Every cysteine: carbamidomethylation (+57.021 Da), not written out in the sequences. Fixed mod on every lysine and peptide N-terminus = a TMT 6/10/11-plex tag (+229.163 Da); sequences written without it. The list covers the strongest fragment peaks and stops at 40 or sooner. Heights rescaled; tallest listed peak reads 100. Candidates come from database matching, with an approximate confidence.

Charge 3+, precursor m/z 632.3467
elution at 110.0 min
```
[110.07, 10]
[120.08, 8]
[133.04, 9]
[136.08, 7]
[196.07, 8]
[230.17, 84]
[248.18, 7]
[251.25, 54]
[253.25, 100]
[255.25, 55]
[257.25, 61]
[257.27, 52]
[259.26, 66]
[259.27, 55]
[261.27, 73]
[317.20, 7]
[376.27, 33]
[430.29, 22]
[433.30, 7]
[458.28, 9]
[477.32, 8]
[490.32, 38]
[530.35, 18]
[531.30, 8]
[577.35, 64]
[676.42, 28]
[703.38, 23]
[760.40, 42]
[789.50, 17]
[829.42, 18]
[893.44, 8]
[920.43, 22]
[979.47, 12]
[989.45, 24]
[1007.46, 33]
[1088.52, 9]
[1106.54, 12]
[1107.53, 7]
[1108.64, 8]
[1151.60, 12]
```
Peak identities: 376.27 = y1 +K | 433.30 = y2 +G | 490.32 = y3 +G | 577.35 = y4 +S | 676.42 = y5 +V | 789.50 = y6 +I | 317.20 = b1 +S | 430.29 = b2 +I | 703.38 = b5 +SDA | 760.40 = b6 +G | 920.43 = b7 +C | 1007.46 = b8 +S | 1106.54 = b9 +V | 989.45 = b8-H2O | 1088.52 = b9-H2O | 979.47 = a8 | 133.04 = immonium C(cam) | 230.17 = cleaved tag
Suggested sequence: SISDAGCSVIVSGGK - firm
Modifications: only the fixed ones
Chemical formula: C74[13C]8H141N19[15N]2O27S
Error: -2.8 ppm
Explained intensity: 43%
Measured neutral mass: 1894.018 Da
Order not shown by the fragments: S3-A5

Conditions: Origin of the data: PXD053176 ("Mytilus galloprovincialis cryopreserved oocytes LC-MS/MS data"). The sample was obtained from Mytilus galloprovincialis. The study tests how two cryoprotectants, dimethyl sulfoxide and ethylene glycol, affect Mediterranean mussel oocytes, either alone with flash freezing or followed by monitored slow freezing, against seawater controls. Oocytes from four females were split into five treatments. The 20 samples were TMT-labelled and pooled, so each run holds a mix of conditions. Sample conditions: material: oocytes; multiplexed conditions: seawater control, DMSO 1.5 M, ethylene glycol 1.5 M, each cryoprotectant with flash freezing or monitored slow freezing; fraction: 5. Digest: trypsin. The mass spectrometer was LTQ Orbitrap Elite.